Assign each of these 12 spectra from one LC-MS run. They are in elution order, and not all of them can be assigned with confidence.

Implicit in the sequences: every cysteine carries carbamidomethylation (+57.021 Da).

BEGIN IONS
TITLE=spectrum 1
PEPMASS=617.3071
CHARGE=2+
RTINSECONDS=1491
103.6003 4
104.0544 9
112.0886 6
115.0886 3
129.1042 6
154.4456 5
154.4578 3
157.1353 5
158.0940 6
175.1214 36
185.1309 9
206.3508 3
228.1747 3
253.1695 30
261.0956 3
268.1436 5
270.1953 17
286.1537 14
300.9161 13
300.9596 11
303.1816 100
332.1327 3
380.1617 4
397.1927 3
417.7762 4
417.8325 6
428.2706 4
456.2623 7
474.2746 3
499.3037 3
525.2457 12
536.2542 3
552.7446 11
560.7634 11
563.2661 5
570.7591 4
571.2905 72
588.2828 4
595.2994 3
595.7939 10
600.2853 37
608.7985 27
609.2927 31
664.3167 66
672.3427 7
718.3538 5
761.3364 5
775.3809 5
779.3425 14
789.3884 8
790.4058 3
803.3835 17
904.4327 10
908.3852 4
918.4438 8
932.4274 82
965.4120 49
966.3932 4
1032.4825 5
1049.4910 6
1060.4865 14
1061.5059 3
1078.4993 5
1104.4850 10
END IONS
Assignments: 175.1214 y1, 718.3538 y6, 789.3884 y7, 918.4438 y8, 1049.4910 y9, 525.2457 y9(2+), 560.7634 y10(2+), 185.1309 b2, 158.0940 y1-NH3, 286.1537 y2-H2O, 157.1353 a2, 608.7985 precursor-NH3(2+), 104.0544 immonium M, 112.0886 immonium R-NH3
Leading candidate: IAMEANGDKER [strong]
Modifications: none
Chemical formula: C49H84N16O19S
Calculated monoisotopic mass: 1232.5819 Da
Protein: Anaerobic ribonucleoside-triphosphate reductase (nrdD, A0AAW9K2U6)
Neutral mass: 1232.600 Da
Likely co-fragmented peptide: LRGEDTMEQR (2+), giving 270.1953 b2, 303.1816 y2, 456.2623 b4, 563.2661 y4, 571.2905 b5, 664.3167 y5, 672.3427 b6, 779.3425 y6, 803.3835 b7, 908.3852 y7, 932.4274 b8, 965.4120 y8, 1060.4865 b9

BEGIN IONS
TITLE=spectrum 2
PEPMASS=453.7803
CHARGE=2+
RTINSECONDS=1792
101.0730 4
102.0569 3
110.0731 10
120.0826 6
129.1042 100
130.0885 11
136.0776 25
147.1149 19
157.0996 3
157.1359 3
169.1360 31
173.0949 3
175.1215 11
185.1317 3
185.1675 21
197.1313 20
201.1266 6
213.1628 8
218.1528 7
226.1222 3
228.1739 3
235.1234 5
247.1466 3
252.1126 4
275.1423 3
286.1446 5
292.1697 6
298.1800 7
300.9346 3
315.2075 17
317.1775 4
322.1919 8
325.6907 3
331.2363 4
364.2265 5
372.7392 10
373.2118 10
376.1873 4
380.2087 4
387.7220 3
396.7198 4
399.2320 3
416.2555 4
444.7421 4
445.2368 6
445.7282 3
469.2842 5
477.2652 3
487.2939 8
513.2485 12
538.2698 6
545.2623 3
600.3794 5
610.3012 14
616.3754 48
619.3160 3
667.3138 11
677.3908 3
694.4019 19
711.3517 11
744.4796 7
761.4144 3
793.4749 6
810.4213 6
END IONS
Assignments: 147.1149 y1, 373.2118 y3, 694.4019 y6, 213.1628 b2, 130.0885 y1-NH3, 185.1675 a2, 110.0731 immonium H
Leading candidate: IVALHPEK [moderate]
Neutral mass: 905.546 Da

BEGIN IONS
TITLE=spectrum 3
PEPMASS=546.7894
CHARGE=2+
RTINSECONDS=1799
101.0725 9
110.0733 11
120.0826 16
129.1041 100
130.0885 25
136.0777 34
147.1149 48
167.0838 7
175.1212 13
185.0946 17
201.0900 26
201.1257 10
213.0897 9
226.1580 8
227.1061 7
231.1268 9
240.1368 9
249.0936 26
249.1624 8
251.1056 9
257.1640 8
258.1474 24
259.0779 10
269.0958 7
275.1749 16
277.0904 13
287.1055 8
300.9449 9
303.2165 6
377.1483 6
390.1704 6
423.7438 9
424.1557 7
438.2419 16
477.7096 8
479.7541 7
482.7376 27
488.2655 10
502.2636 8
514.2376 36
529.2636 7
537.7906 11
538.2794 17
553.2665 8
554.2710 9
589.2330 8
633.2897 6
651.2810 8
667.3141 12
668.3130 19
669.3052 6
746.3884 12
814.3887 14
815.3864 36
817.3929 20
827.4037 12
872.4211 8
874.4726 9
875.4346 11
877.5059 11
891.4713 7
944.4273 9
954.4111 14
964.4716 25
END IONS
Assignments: 964.4716 y8, 482.7376 y8(2+), 226.1580 b2, 874.4726 b7, 502.2636 b8(2+), 201.0900 y2-H2O, 537.7906 precursor-H2O(2+), 538.2794 precursor-NH3(2+), 136.0777 immonium Y
Leading candidate: KPEYKDIEA [very strong]
Modifications: none
Chemical formula: C49H77N11O17
Calculated monoisotopic mass: 1091.5499 Da
Neutral mass: 1091.564 Da
Likely co-fragmented peptide: M[Oxidation]EFNDYQK (2+), giving 147.1149 y1, 275.1749 y2, 277.0904 b2, 424.1557 b3, 438.2419 y3, 553.2665 y4, 667.3141 y5

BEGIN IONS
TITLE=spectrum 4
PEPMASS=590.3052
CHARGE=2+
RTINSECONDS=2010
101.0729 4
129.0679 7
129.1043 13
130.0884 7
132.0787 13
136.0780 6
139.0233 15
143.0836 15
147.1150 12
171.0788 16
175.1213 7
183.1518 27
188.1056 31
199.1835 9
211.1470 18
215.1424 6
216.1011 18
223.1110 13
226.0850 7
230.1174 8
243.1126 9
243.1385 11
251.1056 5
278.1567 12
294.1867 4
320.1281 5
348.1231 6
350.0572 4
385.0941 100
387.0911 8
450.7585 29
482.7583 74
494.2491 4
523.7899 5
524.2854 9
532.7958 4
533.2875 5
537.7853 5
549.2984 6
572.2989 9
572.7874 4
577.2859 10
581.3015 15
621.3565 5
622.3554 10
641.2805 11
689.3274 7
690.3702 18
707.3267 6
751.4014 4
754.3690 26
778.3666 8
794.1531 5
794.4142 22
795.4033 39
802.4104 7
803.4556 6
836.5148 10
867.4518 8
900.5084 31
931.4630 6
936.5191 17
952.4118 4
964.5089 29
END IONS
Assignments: 175.1213 y1, 494.2491 y4, 641.2805 y5, 754.3690 y6, 867.4518 y7, 964.5089 y8, 482.7583 y8(2+), 533.2875 y9(2+), 216.1011 b2, 577.2859 y5-CH4SO, 690.3702 y6-CH4SO, 803.4556 y7-CH4SO, 900.5084 y8-CH4SO, 450.7585 y8-CH4SO(2+), 188.1056 a2, 581.3015 precursor-H2O(2+)
Leading candidate: NTPIIM[Oxidation]M[Oxidation]TAR [very strong]
Modifications: oxidation on M6 and oxidation on M7
Chemical formula: C48H86N14O16S2
Calculated monoisotopic mass: 1178.5788 Da
Neutral mass: 1178.596 Da

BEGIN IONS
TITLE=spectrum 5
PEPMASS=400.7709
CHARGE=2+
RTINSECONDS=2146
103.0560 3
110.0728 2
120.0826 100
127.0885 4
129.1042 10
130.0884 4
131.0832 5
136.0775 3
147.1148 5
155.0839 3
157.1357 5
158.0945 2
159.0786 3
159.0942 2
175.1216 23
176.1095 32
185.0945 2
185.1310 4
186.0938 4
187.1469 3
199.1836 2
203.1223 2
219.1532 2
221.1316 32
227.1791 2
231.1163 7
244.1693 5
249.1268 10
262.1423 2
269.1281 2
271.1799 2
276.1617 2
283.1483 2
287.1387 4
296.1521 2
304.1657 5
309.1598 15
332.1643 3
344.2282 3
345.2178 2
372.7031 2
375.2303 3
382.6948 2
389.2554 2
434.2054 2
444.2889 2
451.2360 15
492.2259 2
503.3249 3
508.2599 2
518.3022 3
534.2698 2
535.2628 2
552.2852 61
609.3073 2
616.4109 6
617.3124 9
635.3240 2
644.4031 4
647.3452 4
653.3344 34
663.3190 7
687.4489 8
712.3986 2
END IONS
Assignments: 147.1148 y1, 262.1423 y2, 375.2303 y3, 503.3249 y4, 616.4109 y5, 687.4489 y6, 344.2282 y6(2+), 185.1310 b2, 129.1042 y1-H2O, 130.0884 y1-NH3, 157.1357 a2
Leading candidate: IAIKLDK [strong]
Modifications: none
Chemical formula: C37H69N9O10
Calculated monoisotopic mass: 799.5167 Da
Protein: Toxic anion resistance protein (RAK27_16020, A0AAW9JZT9)
Neutral mass: 799.527 Da

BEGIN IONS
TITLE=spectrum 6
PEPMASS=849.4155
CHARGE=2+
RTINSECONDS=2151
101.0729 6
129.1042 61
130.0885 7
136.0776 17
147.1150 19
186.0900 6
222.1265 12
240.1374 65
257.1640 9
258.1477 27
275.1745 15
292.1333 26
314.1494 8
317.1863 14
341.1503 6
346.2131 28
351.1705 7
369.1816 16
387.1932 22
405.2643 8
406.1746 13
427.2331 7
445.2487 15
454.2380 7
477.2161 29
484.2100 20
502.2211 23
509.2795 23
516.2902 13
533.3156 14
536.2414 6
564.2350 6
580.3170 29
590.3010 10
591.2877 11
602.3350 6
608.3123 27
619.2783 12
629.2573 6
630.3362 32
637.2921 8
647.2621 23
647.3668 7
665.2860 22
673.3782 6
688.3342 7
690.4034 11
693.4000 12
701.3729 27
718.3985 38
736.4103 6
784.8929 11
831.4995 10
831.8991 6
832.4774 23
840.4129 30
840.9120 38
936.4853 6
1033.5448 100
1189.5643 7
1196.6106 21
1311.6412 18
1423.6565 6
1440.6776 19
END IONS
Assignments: 147.1150 y1, 275.1745 y2, 346.2131 y3, 509.2795 y4, 580.3170 y5, 693.4000 y6, 936.4853 y8, 1033.5448 y9, 1196.6106 y10, 1311.6412 y11, 1440.6776 y12, 784.8929 y13(2+), 258.1477 b2, 387.1932 b3, 502.2211 b4, 665.2860 b5, 1189.5643 b10, 1423.6565 b12, 129.1042 y1-H2O, 130.0885 y1-NH3, 257.1640 y2-H2O, 590.3010 y10-NH3(2+), 240.1374 b2-H2O, 369.1816 b3-H2O, 484.2100 b4-H2O, 637.2921 a5, 840.4129 precursor-H2O(2+), 341.1503 internal PNE, 454.2380 internal PNEI, 536.2414 internal KEDY, 688.3342 internal PNEIAY, 101.0729 immonium Q, 136.0776 immonium Y, 840.9120 precursor-H2O(2+)+i
Leading candidate: EKEDYPNEIAYAQK [very strong]
Modifications: none
Chemical formula: C75H112N18O27
Calculated monoisotopic mass: 1696.7944 Da
Protein: ABC transporter permease subunit (RAK27_10385, A0AAW9JQU6)
Neutral mass: 1696.816 Da

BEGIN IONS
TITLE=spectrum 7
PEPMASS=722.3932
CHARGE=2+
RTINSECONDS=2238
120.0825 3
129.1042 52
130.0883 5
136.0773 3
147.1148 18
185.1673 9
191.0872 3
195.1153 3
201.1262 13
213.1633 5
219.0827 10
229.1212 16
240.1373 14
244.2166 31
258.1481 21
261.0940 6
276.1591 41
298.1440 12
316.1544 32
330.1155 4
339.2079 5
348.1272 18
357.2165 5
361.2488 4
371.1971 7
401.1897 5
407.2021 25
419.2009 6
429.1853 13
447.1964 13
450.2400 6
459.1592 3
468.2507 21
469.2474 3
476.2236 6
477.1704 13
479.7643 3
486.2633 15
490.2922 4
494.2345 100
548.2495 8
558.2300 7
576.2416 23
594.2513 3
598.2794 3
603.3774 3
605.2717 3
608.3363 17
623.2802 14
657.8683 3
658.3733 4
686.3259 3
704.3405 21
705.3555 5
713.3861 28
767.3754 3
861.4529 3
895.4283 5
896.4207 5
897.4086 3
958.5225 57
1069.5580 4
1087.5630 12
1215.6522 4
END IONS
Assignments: 147.1148 y1, 361.2488 y3, 490.2922 y4, 603.3774 y5, 958.5225 y8, 479.7643 y8(2+), 1087.5630 y9, 1215.6522 y10, 608.3363 y10(2+), 657.8683 y11(2+), 229.1212 b2, 357.2165 b3, 486.2633 b4, 129.1042 y1-H2O, 130.0883 y1-NH3, 1069.5580 y9-H2O, 339.2079 b3-H2O, 468.2507 b4-H2O, 201.1262 a2, 713.3861 precursor-H2O(2+), 598.2794 internal PEEIE, 658.3733 y11(2+)+i
Leading candidate: EVKEPEEIETIK [very strong]
Modifications: none
Chemical formula: C63H106N14O24
Calculated monoisotopic mass: 1442.7504 Da
Protein: Xaa-Pro peptidase family protein (RAK27_06660, A0AAW9JXH0)
Neutral mass: 1442.772 Da

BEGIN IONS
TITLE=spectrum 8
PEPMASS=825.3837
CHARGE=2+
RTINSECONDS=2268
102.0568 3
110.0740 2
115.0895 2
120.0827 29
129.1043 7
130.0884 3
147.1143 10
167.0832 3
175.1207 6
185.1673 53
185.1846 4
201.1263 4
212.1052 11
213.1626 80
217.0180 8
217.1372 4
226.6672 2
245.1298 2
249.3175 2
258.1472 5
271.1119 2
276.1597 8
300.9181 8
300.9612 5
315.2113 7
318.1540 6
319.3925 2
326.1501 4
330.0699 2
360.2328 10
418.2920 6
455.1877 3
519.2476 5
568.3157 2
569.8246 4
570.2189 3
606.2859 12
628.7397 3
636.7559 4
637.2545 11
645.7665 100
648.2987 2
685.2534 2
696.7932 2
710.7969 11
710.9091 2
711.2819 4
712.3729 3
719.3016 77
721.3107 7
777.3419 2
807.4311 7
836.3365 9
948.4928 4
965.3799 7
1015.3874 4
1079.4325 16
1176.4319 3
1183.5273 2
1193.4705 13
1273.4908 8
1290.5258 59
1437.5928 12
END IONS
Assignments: 147.1143 y1, 276.1597 y2, 519.2476 y4, 606.2859 y5, 721.3107 y6, 836.3365 y7, 965.3799 y8, 1079.4325 y9, 1193.4705 y10, 1290.5258 y11, 645.7665 y11(2+), 1437.5928 y12, 719.3016 y12(2+), 213.1626 b2, 360.2328 b3, 129.1043 y1-H2O, 130.0884 y1-NH3, 258.1472 y2-H2O, 1273.4908 y11-NH3, 636.7559 y11-H2O(2+), 637.2545 y11-NH3(2+), 185.1673 a2, 212.1052 internal PN, 217.1372 internal FP-CO, 245.1298 internal FP, 326.1501 internal PNN, 570.2189 internal PNNED, 685.2534 internal PNNEDD, 102.0568 immonium E, 120.0827 immonium F
Leading candidate: VIFPNNEDDSNEEK [very strong]
Modifications: none
Chemical formula: C69H104N18O29
Calculated monoisotopic mass: 1648.7217 Da
Protein: CamS family sex pheromone protein (RAK27_08380, A0AAW9K4Q2)
Neutral mass: 1648.753 Da

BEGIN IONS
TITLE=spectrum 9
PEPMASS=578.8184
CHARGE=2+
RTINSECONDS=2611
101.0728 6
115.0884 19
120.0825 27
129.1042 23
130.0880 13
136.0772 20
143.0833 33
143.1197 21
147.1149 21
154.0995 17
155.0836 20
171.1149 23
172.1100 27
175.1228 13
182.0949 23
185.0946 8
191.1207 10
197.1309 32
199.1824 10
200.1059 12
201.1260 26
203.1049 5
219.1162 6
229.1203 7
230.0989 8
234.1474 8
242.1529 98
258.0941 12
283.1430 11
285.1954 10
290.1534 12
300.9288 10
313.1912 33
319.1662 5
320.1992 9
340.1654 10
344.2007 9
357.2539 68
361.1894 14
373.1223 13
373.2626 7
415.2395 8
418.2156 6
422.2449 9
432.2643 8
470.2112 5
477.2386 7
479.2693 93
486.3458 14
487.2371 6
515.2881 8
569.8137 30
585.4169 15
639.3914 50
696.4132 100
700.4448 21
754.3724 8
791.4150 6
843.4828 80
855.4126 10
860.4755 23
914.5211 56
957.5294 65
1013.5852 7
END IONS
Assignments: 175.1228 y1, 373.2626 y3, 486.3458 y4, 585.4169 y5, 700.4448 y6, 860.4755 y7, 957.5294 y8, 479.2693 y8(2+), 200.1059 b2, 182.0949 b2-H2O, 101.0728 a1, 172.1100 a2, 569.8137 precursor-H2O(2+), 373.1223 internal PCD
Leading candidate: QAPCDVLVVR [very strong]
Modifications: only the fixed ones
Chemical formula: C49H85N15O15S
Calculated monoisotopic mass: 1155.6070 Da
Protein: Universal stress protein (RAK27_16400, A0AAW9JTQ2)
Neutral mass: 1155.622 Da

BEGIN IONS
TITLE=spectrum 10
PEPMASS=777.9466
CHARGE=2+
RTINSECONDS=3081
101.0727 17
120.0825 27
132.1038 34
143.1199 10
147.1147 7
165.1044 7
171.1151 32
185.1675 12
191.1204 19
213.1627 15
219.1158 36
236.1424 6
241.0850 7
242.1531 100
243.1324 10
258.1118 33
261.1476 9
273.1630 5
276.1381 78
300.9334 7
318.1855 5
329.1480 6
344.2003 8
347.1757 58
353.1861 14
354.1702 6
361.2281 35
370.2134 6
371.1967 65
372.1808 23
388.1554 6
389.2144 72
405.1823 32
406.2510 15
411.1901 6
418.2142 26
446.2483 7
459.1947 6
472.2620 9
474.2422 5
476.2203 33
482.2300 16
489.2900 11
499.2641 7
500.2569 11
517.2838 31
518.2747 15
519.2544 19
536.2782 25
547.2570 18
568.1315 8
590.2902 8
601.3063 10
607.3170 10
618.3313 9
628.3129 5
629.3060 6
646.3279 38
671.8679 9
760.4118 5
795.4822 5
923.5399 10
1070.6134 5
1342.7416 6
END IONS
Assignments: 147.1147 y1, 795.4822 y7, 923.5399 y9, 1070.6134 y10, 671.8679 y13(2+), 213.1627 b2, 760.4118 b8, 185.1675 a2, 120.0825 immonium F
Leading candidate: VLASNFGAHAVDLLK [strong]
Modifications: none
Chemical formula: C71H115N19O20
Calculated monoisotopic mass: 1553.8566 Da
Protein: ATP-dependent 6-phosphofructokinase (pfkA, A0AAW9JY02)
Neutral mass: 1553.879 Da

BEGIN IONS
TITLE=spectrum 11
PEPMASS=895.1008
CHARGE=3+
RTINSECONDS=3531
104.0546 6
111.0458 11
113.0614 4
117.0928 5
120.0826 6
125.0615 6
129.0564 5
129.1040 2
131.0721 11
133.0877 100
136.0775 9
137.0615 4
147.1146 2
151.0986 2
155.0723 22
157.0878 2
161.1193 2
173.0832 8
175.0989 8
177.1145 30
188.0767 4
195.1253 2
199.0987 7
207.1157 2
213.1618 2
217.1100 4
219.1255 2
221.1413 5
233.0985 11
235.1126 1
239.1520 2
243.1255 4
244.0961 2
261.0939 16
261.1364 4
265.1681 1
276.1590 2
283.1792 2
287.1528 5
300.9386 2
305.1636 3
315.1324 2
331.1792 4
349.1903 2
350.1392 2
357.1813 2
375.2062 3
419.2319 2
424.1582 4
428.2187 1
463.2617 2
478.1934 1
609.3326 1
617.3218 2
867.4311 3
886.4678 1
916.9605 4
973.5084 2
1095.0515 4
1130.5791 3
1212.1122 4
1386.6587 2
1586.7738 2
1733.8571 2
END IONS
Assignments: 147.1146 y1, 276.1590 y2, 195.1253 y3(2+), 609.3326 y5, 1386.6587 y11, 1586.7738 y13, 1733.8571 y14, 867.4311 y14(2+), 916.9605 y15(2+), 973.5084 y16(2+), 1095.0515 y18(2+), 1130.5791 y19(2+), 1212.1122 y20(2+), 261.0939 b2, 424.1582 b3, 129.1040 y1-H2O, 233.0985 a2, 315.1324 internal ADQ, 350.1392 internal YAD, 357.1813 internal DQI, 428.2187 internal ADQI, 104.0546 immonium M, 120.0826 immonium F, 136.0775 immonium Y
Leading candidate: MEYADQIVFTVEDKEFEGYIEK [very strong]
Modifications: none
Chemical formula: C122H179N25O41S
Calculated monoisotopic mass: 2682.2411 Da
Protein: DUF2187 domain-containing protein (RAK27_00765, A0AAW9K078)
Neutral mass: 2682.281 Da

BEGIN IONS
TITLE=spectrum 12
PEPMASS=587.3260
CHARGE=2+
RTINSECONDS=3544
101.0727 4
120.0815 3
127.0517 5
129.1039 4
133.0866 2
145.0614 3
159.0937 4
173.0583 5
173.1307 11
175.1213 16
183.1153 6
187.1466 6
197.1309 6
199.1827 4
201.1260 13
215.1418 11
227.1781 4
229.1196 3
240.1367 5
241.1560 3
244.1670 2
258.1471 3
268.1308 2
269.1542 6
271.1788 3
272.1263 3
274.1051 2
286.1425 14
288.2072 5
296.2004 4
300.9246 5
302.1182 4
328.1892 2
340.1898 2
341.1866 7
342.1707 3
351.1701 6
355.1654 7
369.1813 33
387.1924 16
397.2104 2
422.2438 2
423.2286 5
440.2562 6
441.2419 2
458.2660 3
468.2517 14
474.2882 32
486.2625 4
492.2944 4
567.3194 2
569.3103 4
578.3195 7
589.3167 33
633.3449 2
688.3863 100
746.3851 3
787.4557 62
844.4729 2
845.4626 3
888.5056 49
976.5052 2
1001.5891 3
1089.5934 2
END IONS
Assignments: 175.1213 y1, 288.2072 y2, 474.2882 y3, 589.3167 y4, 688.3863 y5, 787.4557 y6, 888.5056 y7, 1001.5891 y8, 173.0583 b2, 286.1425 b3, 387.1924 b4, 486.2625 b5, 271.1788 y2-NH3, 492.2944 y8-H2O(2+), 268.1308 b3-H2O, 369.1813 b4-H2O, 468.2517 b5-H2O, 567.3194 b6-H2O, 145.0614 a2, 258.1471 a3, 458.2660 a5, 578.3195 precursor-H2O(2+), 173.1307 internal TV-CO, 183.1153 internal TV-H2O, 187.1466 internal LT-CO, 197.1309 internal LT-H2O, 201.1260 internal TV, 215.1418 internal LT, 229.1196 internal DL, 302.1182 internal DW, 159.0937 immonium W
Leading candidate: GDLTVVDWLR [very strong]
Modifications: none
Chemical formula: C53H84N14O16
Calculated monoisotopic mass: 1172.6190 Da
Protein: ATP-binding cassette domain-containing protein (RAK27_02555, A0AAW9JV58)
Neutral mass: 1172.637 Da

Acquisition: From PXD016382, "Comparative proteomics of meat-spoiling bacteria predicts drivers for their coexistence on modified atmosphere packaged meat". The sample: material: bacterial cells; medium: meat simulation medium; time: exponential growth phase. The proteins were cleaved with trypsin. Run on Q Exactive HF-X, fragmented with HCD.